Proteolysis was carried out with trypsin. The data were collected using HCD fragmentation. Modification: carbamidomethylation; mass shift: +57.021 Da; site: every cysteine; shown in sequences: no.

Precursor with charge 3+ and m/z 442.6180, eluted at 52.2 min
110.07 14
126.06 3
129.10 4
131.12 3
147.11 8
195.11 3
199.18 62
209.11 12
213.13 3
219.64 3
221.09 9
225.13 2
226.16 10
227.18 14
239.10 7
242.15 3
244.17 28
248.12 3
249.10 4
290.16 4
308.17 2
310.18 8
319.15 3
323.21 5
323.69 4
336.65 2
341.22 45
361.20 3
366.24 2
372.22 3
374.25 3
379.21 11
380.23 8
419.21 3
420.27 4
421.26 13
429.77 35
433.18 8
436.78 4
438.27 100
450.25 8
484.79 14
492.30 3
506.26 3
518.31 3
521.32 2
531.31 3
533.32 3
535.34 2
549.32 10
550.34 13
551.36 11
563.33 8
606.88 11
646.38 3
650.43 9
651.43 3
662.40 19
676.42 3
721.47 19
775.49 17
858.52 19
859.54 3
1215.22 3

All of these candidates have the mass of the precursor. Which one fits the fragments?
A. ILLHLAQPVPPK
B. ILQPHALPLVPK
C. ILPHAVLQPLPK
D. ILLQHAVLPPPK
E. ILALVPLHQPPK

D, which is ILLQHAVLPPPK. How many b and y ions does each candidate match? 6 for A, 6 for B, 6 for C, 15 for D and 6 for E.

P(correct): 0.99
Fragment assignments:
438.27  y4
199.18  a2
341.22  y3
429.77  y8²⁺
244.17  y2
721.47  y7
858.52  y8
775.49  b7
227.18  b2
110.07  immonium H
421.26  HAVL internal
550.34  y10²⁺
209.11  HA internal
379.21  LQH internal
551.36  y5
606.88  y11²⁺
226.16  y2-H2O
650.43  y6
147.11  y1
450.25  LQHA internal
323.21  y3-H2O
129.10  y1-H2O
420.27  y4-H2O
676.42  b6
242.15  LQ internal
195.11  PP internal
219.64  y4²⁺
492.30  LLQH internal
308.17  HAV internal